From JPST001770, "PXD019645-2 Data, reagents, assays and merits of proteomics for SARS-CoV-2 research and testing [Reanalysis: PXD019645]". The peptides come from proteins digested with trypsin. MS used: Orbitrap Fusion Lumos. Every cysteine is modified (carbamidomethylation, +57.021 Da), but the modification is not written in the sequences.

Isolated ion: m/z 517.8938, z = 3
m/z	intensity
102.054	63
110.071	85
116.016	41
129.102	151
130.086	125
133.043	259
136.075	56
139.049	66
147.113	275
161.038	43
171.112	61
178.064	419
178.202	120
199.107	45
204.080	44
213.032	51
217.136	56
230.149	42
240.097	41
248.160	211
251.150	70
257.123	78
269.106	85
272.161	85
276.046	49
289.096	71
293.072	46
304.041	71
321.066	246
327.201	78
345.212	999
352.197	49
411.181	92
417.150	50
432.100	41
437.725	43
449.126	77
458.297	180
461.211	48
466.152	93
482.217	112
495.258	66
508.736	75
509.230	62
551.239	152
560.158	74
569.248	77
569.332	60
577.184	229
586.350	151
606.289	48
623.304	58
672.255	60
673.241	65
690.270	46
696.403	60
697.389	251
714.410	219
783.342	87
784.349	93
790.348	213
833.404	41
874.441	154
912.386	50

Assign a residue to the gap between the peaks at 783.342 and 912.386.
The spacing of 129.044 matches glutamate (E), whose residue mass is 129.043.

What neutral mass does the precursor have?
1550.660 Da; that is (m/z − 1.00728) times 3.

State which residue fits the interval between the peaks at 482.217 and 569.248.
Gap 87.031: serine (S), residue mass 87.032.

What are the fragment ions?
- y1, 147.113
- y4, 495.258
- y6, 783.342
- y7, 912.386
- b2, 269.106
- b4, 411.181
- b5, 482.217
- b6, 569.248
- y1-H2O, 129.102
- y1-NH3, 130.086
- y5-NH3, 606.289
- b6-H2O, 551.239
- imm. E, 102.054
- imm. H, 110.071
- imm. C(cam), 133.043
- imm. Y, 136.075

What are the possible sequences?
HMAAASAECQNYAK (99%)
Further peaks fit a co-eluting peptide: CCQQLPTK (2+, m/z 517.74): y2 248.160, b2 321.066, y3 345.212, b3 449.126, y4 458.297, b4 577.184, y5 586.350, b5 690.270, y6 714.410, y7 874.441